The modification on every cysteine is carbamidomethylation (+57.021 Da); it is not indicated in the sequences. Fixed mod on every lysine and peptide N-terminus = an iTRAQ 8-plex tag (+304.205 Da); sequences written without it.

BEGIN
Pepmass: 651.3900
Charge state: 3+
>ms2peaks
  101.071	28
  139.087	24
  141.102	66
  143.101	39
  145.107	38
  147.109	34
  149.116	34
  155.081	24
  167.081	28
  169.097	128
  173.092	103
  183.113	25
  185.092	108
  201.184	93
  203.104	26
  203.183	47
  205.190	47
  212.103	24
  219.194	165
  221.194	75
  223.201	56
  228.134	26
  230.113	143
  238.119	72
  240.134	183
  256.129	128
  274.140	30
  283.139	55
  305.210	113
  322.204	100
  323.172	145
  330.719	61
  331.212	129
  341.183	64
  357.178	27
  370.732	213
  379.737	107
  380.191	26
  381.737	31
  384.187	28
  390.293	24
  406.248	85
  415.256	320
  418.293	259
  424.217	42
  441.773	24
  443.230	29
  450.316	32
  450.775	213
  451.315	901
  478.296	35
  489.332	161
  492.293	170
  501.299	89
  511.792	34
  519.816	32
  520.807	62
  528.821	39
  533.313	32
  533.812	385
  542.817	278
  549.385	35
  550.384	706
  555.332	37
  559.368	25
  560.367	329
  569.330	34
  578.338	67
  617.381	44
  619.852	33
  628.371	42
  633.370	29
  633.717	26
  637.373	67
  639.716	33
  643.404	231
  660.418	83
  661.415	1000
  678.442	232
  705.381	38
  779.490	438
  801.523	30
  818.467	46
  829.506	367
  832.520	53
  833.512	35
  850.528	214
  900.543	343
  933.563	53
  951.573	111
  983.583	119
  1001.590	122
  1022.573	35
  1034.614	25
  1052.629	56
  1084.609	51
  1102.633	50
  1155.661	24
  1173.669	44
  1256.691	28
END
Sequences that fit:
#1 IAATPAATTATQVK | 0.99
Modifications: only the fixed ones | Matched intensity: 62% | Bonds covered: 12 of 13 | Protein: Uncharacterized protein (PTTT1_LOCUS9472, A0A8J9TG14) | Protein positions: 258-271 | Measured neutral mass: 1951.148 Da | Order taken from the database: P5-A6
Peak assignments: 101.071 = imm(Q); 141.102 = int PA-CO; 155.081 = int AT-H2O; 169.097 = int PA; 173.092 = int AT; 212.103 = int TQ-H2O; 228.134 = int QV; 230.113 = int TQ; 240.134 = int PAA; 256.129 = int ATT-H2O; 274.140 = int ATT; 305.210 = cleaved tag; 331.212 = y3-NH3++; 341.183 = int AATP; 381.737 = y4-NH3++; 418.293 = b1; 451.315 = y1; 489.332 = b2; 550.384 = y2; 560.367 = b3; 637.373 = y10-H2O++; 643.404 = b4-H2O; 661.415 = b4; 678.442 = y3; 779.490 = y4; 829.506 = b6; 832.520 = y5-H2O; 850.528 = y5; 900.543 = b7; 933.563 = y6-H2O; 951.573 = y6; 983.583 = b8-H2O; 1001.590 = b8; 1034.614 = y7-H2O; 1052.629 = y7; 1102.633 = b9; 1155.661 = b10-H2O; 1173.669 = b10

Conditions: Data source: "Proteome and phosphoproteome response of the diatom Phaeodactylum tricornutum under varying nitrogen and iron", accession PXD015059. Species: Phaeodactylum tricornutum. Recorded for this sample: material: cells. The peptides come from proteins digested with trypsin. The experiment used LTQ Orbitrap Velos as its mass spectrometer.